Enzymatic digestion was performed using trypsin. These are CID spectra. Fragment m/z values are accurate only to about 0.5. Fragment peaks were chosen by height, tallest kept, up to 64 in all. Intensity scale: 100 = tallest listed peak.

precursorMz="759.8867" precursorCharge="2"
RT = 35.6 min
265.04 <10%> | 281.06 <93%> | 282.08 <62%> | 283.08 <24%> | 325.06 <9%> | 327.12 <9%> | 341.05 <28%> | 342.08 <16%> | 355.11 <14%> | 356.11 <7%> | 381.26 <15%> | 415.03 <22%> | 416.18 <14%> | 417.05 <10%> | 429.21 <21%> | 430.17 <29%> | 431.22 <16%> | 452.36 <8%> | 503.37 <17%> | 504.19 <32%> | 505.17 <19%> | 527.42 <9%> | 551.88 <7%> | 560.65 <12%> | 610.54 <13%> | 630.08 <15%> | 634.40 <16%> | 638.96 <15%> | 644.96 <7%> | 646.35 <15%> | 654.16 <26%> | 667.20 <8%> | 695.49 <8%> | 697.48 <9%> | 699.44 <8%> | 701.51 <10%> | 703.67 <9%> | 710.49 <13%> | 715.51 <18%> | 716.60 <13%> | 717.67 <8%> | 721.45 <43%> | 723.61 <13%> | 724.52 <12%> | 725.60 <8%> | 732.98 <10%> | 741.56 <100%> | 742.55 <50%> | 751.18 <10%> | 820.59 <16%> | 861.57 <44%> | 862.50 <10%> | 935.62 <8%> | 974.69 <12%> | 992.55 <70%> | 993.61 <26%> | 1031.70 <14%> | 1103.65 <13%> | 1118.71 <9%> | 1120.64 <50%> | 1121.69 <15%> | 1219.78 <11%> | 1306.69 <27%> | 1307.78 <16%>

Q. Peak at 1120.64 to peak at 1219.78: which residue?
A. Delta = 99.14; match: valine (V) (residue mass 99.07).

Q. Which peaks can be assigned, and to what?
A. 992.55 [y10], 1120.64 [y11], 721.45 [y7], 1306.69 [y13], 993.61 [y10 iso1], 654.16 [y13^2], 820.59 [y8], 634.40 [y6], 1307.78 [y13 iso1], 1121.69 [y11 iso1], 381.26 [b4-H2O], 710.49 [y14^2], 610.54 [y12^2], 1219.78 [y12], 751.18 [precursor-H2O^2], 527.42 [b5], 935.62 [y9], 699.44 [b7], 551.88 [y11-H2O^2], 644.96 [y13-H2O^2]

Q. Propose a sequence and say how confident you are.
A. {"VISVQGDVSTEEGAK": "almost certain"}

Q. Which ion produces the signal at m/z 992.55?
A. The ion at m/z 992.55 is y10, corresponding to the last 10 residues (GDVSTEEGAK), charge 1+.

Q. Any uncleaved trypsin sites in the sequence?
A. No missed cleavages.

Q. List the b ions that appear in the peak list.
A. b5 and b7.